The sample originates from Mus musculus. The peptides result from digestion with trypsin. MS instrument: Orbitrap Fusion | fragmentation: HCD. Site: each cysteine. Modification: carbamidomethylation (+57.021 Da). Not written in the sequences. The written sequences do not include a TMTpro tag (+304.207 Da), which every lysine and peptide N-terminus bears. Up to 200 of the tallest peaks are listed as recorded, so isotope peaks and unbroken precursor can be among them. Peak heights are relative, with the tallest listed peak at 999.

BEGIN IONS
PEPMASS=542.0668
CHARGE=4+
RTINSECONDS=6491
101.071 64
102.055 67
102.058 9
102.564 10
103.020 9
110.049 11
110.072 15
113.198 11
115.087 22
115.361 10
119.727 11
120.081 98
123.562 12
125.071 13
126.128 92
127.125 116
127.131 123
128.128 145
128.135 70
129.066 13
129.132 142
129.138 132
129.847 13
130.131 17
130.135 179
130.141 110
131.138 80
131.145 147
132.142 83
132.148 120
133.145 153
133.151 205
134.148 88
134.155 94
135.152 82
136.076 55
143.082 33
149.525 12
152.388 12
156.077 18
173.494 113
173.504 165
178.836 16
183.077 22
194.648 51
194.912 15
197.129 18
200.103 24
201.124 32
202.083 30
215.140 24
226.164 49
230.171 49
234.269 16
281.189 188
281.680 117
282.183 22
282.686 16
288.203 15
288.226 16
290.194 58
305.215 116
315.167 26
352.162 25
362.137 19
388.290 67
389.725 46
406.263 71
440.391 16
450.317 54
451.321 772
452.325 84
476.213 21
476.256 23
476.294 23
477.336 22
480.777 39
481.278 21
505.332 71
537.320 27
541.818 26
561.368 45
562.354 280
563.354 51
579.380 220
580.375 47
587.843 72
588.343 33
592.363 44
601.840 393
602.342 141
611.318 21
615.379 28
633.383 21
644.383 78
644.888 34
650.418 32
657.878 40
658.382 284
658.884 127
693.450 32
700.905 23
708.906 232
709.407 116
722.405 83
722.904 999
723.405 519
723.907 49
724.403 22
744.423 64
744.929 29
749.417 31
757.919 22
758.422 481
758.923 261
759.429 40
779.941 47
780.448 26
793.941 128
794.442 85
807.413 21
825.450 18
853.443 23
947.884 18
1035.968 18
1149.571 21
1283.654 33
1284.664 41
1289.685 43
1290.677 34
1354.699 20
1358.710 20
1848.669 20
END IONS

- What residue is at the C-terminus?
  Lysine [K].

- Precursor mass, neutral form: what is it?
  From (m/z − 1.00728) × 4 we get 2164.238 Da.

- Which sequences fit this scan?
  TVSPDRLELEAAQK (0.99)

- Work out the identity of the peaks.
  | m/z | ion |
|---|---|
| 451.32 | y(1) |
| 226.16 | y(1)++ |
| 579.38 | y(2) |
| 290.19 | y(2)++ |
| 650.42 | y(3) |
| 406.26 | b(1) |
| 505.33 | b(2) |
| 592.36 | b(3) |
| 480.78 | b(6)++ |
| 537.32 | b(7)++ |
| 601.84 | b(8)++ |
| 658.38 | b(9)++ |
| 722.90 | b(10)++ |
| 758.42 | b(11)++ |
| 793.94 | b(12)++ |
| 561.37 | y(2)-H2O |
| 562.35 | y(2)-NH3 |
| 281.68 | y(2)-NH3++ |
| 749.42 | b(11)-H2O++ |
| 477.34 | a(2) |
| 115.09 | internal AA-CO |
| 143.08 | internal AA |
| 200.10 | internal AQ |
| 611.32 | internal PDRLE |
| 724.40 | internal PDRLEL |
| 101.07 | Q immonium |
| 102.06 | E immonium |
| 305.22 | cleaved tag |
| 126.13 | tag reporter |
| 127.13 | tag reporter |
| 127.13 | tag reporter |
| 128.13 | tag reporter |
| 128.14 | tag reporter |
| 129.13 | tag reporter |
| 129.14 | tag reporter |
| 130.13 | tag reporter |
| 130.14 | tag reporter |
| 130.14 | tag reporter |
| 131.14 | tag reporter |
| 131.15 | tag reporter |
| 132.14 | tag reporter |
| 132.15 | tag reporter |
| 133.15 | tag reporter |
| 133.15 | tag reporter |
| 134.15 | tag reporter |
| 134.16 | tag reporter |
| 135.15 | tag reporter |
| 282.18 | y(2)-NH3++ M+1 |
| 282.69 | y(2)-NH3++ M+2 |
| 452.33 | y(1) M+1 |
| 481.28 | b(6)++ M+1 |
| 563.35 | y(2)-NH3 M+1 |
| 602.34 | b(8)++ M+1 |
| 658.88 | b(9)++ M+1 |
| 723.41 | b(10)++ M+1 |
| 723.91 | b(10)++ M+2 |
| 758.92 | b(11)++ M+1 |
| 759.43 | b(11)++ M+2 |
| 794.44 | b(12)++ M+1 |

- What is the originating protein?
  Importin subunit beta-1 (Kpnb1, P70168), residues 10 to 23.

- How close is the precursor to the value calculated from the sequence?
  The mass error is +1.5 ppm, as the calculated m/z is 542.0660.

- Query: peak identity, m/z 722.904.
  Ion b(10)++ is the peak at m/z 722.904: the first 10 residues (TVSPDRLELE), charge 2+.

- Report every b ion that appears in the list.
  b1, b2, b3, b6, b7, b8, b9, b10, b11 and b12.